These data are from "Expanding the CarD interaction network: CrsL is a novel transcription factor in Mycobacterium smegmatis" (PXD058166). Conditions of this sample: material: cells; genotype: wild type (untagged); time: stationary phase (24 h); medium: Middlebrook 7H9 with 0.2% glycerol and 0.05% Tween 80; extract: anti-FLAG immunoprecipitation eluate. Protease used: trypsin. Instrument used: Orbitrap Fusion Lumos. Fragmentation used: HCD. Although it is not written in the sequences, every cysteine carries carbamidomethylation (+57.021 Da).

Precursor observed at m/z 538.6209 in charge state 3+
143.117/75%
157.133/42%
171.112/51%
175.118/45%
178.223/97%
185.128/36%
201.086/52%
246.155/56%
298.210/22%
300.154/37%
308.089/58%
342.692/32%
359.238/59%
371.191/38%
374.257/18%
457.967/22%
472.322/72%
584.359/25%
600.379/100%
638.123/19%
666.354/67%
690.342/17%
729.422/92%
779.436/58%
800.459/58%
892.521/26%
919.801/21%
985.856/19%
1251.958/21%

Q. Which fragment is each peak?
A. 175.118 y1 +R, 246.155 y2 +A, 359.238 y3 +L, 472.322 y4 +L, 600.379 y5 +Q, 729.422 y6 +E, 800.459 y7 +A, 171.112 b2 +AV, 300.154 b3 +E, 371.191 b4 +A, 143.117 a2, 157.133 internal AI-CO, 185.128 internal AI, 201.086 internal EA, 298.210 internal LLA

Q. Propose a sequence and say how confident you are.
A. AVEAIDSGAAEQLLAR (firm, 99%)

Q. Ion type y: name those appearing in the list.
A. y1, y2, y3, y4, y5, y6 and y7.